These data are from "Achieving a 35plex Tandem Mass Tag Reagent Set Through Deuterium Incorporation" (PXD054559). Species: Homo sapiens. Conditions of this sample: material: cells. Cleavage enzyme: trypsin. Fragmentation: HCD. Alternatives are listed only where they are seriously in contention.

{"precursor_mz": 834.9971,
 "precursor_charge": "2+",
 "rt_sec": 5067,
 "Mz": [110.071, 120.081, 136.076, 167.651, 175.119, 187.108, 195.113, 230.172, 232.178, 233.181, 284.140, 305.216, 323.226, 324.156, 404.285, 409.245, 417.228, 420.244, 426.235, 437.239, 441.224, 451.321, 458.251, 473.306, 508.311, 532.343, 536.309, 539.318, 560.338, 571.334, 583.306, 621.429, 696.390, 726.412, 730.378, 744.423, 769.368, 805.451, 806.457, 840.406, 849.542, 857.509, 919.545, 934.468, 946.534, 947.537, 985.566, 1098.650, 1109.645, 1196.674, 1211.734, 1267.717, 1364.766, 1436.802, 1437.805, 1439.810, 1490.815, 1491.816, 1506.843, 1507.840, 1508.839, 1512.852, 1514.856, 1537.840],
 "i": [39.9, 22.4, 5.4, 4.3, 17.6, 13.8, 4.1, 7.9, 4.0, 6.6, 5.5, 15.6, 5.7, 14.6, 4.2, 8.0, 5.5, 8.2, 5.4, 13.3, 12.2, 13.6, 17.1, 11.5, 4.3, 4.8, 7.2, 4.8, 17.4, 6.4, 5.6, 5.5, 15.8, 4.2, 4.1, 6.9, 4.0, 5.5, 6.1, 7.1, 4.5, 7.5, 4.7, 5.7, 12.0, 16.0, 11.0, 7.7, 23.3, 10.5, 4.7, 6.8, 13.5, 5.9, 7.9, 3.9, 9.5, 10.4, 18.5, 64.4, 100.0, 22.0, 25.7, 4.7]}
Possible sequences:
1. [+304.2071]-PASPSLQLLPWR, probability 0.99
Bond coverage: 9 of 11
Source protein: RelA-associated inhibitor (PPP1R13L, Q8WUF5)
Neutral mass: 1667.980 Da
Explained peaks:
y1 175.119
tag ion 305.216
PSLQ internal 426.235
y3-NH3 441.224
y3 458.251
b2 473.306
a3 532.343
PSLQL internal 539.318
b3 560.338
y4 571.334
b5-H2O 726.412
b5 744.423
b6 857.509
b7 985.566
b8 1098.650
y9 1109.645
y10 1196.674
b9 1211.734
y11 1267.717